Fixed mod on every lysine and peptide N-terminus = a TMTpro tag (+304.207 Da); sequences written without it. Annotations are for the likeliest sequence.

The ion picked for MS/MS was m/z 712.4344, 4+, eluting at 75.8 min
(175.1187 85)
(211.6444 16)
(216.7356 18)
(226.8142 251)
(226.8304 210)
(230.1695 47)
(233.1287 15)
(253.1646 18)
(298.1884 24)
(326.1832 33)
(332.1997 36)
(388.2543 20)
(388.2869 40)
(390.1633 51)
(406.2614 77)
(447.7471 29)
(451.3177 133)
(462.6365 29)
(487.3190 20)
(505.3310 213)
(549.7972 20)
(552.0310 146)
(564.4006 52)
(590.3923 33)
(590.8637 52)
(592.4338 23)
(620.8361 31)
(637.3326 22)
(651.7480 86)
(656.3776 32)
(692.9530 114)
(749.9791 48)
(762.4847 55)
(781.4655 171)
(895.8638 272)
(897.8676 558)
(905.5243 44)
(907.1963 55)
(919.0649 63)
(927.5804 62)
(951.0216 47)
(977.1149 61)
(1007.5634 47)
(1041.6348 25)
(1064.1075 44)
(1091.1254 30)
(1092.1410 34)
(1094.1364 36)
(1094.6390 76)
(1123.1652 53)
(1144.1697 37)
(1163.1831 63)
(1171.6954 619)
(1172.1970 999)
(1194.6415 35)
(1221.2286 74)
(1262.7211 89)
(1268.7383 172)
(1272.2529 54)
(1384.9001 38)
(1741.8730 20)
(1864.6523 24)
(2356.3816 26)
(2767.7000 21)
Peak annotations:
mz,ion
175.1187,y1
390.1633,PYE internal
406.2614,b1
487.3190,b2-H2O
505.3310,b2
552.0310,y12^3
590.3923,y2-NH3
651.7480,y15^3
692.9530,y10^2
762.4847,y11-NH3^2
781.4655,y18^3
919.0649,y14-NH3^2
927.5804,y14^2
951.0216,b15^2
977.1149,y15^2
1007.5634,b16^2
1041.6348,y16^2
1064.1075,b17^2
1123.1652,y17^2
1163.1831,y18-NH3^2
1171.6954,y18^2
1172.1970,y18^2 M+1
1221.2286,y19^2
1384.9001,y10
Putative peptide: TVPYEVAEIRPQVGGIIIKR
Match confidence: 0.99
Formula: C118[13C]14H222N30[15N]4O34 | Precursor error: +1.6 ppm | Order taken from the database: A7-E8, I9-R10, P11-G15, I18-K19

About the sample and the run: Protease for the digest: trypsin. For these measurements the instrument was Orbitrap Fusion Lumos.